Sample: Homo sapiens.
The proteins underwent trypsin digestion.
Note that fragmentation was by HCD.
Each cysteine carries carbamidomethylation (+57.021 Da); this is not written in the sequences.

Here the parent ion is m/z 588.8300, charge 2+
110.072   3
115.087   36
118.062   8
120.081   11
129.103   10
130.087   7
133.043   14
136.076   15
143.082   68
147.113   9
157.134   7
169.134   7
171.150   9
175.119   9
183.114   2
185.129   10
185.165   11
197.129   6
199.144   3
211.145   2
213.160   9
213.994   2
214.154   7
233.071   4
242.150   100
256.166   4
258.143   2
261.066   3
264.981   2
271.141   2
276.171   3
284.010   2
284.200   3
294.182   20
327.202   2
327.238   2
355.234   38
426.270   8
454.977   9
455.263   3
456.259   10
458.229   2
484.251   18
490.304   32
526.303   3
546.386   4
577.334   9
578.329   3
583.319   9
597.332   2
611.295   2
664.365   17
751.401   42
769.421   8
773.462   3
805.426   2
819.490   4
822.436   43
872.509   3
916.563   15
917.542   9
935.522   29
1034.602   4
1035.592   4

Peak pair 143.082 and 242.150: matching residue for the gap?
The gap comes to 99.068. The residue that fits is valine (V), residue mass 99.068.

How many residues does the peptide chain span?
The peptide is 11 residues long.

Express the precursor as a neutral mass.
In daltons, 1175.645, from (m/z − 1.00728) × 2.

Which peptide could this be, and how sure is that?
[Carbamyl]-VVLASSSPVFK (highly likely, 90%)

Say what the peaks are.
ion	m/z
a_1	115.087
F immonium	120.081
y_1-H2O	129.103
y_1-NH3	130.087
b_1	143.082
y_1	147.113
int. LA-CO	157.134
int. PV-CO	169.134
int. LA	185.129
int. VL-CO	185.165
int. PV	197.129
int. VL	213.160
a_2	214.154
b_2	242.150
y_2-H2O	276.171
int. VLA	284.200
y_2	294.182
a_3	327.238
b_3	355.234
b_4	426.270
y_4	490.304
y_5	577.334
y_6	664.365
y_7	751.401
y_8	822.436
y_9	935.522

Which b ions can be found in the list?
b1, b2, b3 and b4.